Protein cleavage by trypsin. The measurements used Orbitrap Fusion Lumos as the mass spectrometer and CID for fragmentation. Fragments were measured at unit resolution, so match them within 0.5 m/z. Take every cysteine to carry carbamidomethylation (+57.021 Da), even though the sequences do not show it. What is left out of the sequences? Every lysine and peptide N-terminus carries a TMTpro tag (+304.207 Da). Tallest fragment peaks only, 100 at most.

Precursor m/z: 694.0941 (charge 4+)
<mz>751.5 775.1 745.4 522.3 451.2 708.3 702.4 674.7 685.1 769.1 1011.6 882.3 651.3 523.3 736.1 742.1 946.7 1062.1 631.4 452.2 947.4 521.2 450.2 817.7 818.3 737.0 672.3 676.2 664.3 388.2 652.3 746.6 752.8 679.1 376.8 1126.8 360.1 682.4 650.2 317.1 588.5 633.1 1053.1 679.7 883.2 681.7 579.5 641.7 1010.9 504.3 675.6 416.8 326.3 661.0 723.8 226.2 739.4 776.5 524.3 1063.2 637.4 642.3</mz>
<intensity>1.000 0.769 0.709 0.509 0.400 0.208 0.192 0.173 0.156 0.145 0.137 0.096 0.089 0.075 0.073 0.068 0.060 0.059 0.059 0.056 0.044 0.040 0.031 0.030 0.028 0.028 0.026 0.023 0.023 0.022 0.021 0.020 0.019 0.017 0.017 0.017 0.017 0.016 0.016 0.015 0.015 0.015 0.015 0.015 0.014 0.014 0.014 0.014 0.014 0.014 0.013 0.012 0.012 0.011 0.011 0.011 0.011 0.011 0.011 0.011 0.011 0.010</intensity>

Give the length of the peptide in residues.
17 residues in total.

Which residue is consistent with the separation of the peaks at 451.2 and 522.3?
Here the gap is 71.1, a match for alanine (A) with its residue mass of 71.0.

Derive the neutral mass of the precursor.
2772.347 Da, obtained as 4 × (m/z − 1.00728).

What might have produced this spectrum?
HDCDLLREQYEEETEAK
Reliability: 99%

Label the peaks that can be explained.
451.2 = y1, 452.2 = y1 isotope, 522.3 = y2, 523.3 = y2 isotope, 651.3 = y3, 652.3 = y3 isotope, 672.3 = b8^2, 674.7 = b13^3, 702.4 = b14-18^3, 708.3 = b14^3, 751.5 = b15^3, 769.1 = b16-18^3, 775.1 = b16^3, 817.7 = b10^2, 882.3 = b11^2, 1011.6 = b13^2, 1062.1 = b14^2

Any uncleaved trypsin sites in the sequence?
1, C-terminal to R7.

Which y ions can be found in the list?
y1, y2 and y3.

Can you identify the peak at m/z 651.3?
The ion y3 gives the peak at m/z 651.3; it corresponds to the last 3 residues (EAK), charge 1+.

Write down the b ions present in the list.
b8, b10, b11, b13, b14, b15 and b16.